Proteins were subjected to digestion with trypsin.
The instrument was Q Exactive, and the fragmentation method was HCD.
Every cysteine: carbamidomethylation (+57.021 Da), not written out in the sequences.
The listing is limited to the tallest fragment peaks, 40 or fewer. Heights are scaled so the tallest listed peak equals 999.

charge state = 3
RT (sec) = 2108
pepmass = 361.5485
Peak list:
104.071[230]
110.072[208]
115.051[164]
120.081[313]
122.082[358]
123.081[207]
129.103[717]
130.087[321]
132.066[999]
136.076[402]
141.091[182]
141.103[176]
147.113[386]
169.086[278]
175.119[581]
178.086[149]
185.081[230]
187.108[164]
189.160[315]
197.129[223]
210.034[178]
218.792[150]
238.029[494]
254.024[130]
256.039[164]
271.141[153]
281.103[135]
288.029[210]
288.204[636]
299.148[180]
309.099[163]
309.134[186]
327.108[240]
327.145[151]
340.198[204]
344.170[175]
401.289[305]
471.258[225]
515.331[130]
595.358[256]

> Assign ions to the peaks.
y1 175.119, y2 288.204, y3 401.289, b3 471.258, y4 515.331, y5-NH3 595.358

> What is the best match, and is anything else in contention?
LK(gg)DPNIIR
Probability correct: 0.99
Could also be: n/a

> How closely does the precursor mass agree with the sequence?
Expected m/z 361.5487; deviation -0.7 ppm.

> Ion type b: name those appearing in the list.
b3.

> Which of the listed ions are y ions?
y1, y2, y3 and y4.